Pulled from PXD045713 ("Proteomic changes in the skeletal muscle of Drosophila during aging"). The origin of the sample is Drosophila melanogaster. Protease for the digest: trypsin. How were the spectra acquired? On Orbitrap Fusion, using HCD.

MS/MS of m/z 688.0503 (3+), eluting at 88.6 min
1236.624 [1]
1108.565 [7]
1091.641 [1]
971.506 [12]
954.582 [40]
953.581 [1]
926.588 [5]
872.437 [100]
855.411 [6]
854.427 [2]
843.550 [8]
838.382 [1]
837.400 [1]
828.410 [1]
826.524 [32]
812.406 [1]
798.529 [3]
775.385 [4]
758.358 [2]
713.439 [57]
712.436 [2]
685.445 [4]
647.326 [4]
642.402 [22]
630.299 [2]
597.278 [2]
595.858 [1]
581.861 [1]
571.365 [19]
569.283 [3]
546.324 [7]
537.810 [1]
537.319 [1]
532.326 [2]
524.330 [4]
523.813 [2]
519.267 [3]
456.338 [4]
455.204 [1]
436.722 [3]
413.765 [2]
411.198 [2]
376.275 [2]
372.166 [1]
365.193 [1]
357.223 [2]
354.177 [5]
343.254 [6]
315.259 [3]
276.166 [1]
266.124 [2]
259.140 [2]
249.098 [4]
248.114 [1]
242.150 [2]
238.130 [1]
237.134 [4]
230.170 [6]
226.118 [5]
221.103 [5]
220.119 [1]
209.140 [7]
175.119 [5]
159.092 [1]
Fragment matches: y1 = 175.12; y2 = 276.17; y4 = 519.27; y5 = 647.33; y6 = 775.39; y7 = 872.44; y7^2 = 436.72; y8 = 971.51; y9 = 1108.57; y10 = 1236.62; b1 = 343.25; b2 = 456.34; b3 = 571.37; b4 = 642.40; b5 = 713.44; b6 = 826.52; b7 = 954.58; b8 = 1091.64; b8^2 = 546.32; b9^2 = 595.86; y2-17 = 259.14; y5-17 = 630.30; y6-17 = 758.36; y7-18 = 854.43; y7-17 = 855.41; b8-18^2 = 537.32; b8-17^2 = 537.81; a1 = 315.26; a5 = 685.45; a6 = 798.53; a7 = 926.59; int(HV-28) = 209.14; int(PQ) = 226.12; int(HV) = 237.13; int(QH-28) = 238.13; int(LQ) = 242.15; int(QH) = 266.12; int(PQQ) = 354.18; int(QHV) = 365.19; int(QGW) = 372.17; int(PQQG) = 411.20; int(PQQGW) = 597.28; imm(W) = 159.09; intact tag = 230.17
Proposed peptide: (tmt)-ILDAALQHVPQQGWTR
How sure: very high
Elemental formula: C90[13C]4H149N26[15N]O25 | Calculated monoisotopic mass: 2061.1322 Da | Precursor error: -1.5 ppm | Bonds covered: 14 of 15 | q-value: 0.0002